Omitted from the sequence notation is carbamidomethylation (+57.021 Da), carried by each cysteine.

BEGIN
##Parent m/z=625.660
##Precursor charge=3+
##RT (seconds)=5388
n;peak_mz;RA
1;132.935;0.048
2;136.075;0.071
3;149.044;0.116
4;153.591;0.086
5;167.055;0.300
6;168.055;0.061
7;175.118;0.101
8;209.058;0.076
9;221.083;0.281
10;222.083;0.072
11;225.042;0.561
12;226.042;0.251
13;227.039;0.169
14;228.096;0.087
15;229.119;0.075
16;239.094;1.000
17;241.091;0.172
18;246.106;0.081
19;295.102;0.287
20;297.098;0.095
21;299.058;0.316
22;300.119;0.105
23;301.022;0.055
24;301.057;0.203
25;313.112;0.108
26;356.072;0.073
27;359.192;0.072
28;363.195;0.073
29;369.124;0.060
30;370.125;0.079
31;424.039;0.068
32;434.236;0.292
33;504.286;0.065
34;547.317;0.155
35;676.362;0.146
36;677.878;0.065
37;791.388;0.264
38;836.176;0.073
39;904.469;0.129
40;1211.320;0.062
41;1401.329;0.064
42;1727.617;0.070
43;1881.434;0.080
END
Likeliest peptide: TSGILPSDSLIDEIATSR [almost certain]
Modified residues: none
Formula: C79H135N21O31
Theoretical neutral mass: 1873.9633 Da
Share of listed intensity explained: 23%
Bonds covered: 9 of 17
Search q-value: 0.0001
Order taken from the database: T1-G3, L5-L10, T16-S17
Ion assignments:
- 434.236: y4
- 791.388: y7
- 547.317: y5
- 676.362: y6
- 904.469: y8
- 300.119: int(PSD)
- 175.118: y1
- 228.096: b3-H2O
- 246.106: b3
- 363.195: y3
- 359.192: b4

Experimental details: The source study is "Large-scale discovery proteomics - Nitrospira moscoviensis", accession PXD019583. The sample is from Nitrospira moscoviensis. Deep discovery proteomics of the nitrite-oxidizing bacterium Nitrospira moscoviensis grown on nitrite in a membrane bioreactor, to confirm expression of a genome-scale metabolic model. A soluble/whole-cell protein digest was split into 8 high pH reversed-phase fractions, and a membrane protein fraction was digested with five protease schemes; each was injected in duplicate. Experimental condition: run type: fraction series; strain: M-1; genome: NZ_CP011801.1; material: cells; medium: NOB mineral salts medium with nitrite; setting: membrane bioreactor, steady state; extract: soluble protein fraction, high pH reversed-phase fractionated; fraction: high pH fraction 4. Protease for the digest: trypsin. Tandem mass spectra were obtained on Q Exactive.